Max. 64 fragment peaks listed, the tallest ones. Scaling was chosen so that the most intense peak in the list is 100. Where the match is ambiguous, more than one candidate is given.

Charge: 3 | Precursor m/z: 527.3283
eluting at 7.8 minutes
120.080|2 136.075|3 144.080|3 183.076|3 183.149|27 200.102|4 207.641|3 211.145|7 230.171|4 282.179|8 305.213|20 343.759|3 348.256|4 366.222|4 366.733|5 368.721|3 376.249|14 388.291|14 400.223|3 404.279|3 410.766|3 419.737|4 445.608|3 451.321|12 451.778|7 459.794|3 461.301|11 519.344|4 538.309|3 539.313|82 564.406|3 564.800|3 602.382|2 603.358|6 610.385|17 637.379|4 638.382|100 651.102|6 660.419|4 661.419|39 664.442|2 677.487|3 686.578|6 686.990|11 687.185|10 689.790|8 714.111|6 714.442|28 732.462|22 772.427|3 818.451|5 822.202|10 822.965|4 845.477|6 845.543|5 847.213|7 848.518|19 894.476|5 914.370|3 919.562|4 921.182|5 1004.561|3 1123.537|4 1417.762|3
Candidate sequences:
1. [TMTpro]-AYVPIAQ[Ammonia-loss]VK[TMTpro] 75%
Neutral mass: 1578.963 Da
Matched peaks: {"136.075": "imm Y", "183.076": "int. AQ[Ammonia-loss]", "183.149": "int. PI-CO", "211.145": "int. PI", "282.179": "int. PIA", "305.213": "cleaved tag", "348.256": "a1", "366.733": "y4++", "376.249": "b1", "451.321": "y1", "539.313": "b2", "610.385": "a3", "638.382": "b3", "661.419": "y3", "714.442": "y4-H2O", "732.462": "y4", "845.543": "y5", "848.518": "b5", "919.562": "b6"}

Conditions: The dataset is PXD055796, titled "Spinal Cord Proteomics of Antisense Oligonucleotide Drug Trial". Sample origin: Homo sapiens. Sample conditions: run type: fraction series; material: spinal cord tissue; extract: high-pH reversed-phase peptide fraction; fraction: 25. Proteolytic enzyme: trypsin. Measured on Orbitrap Astral (HCD).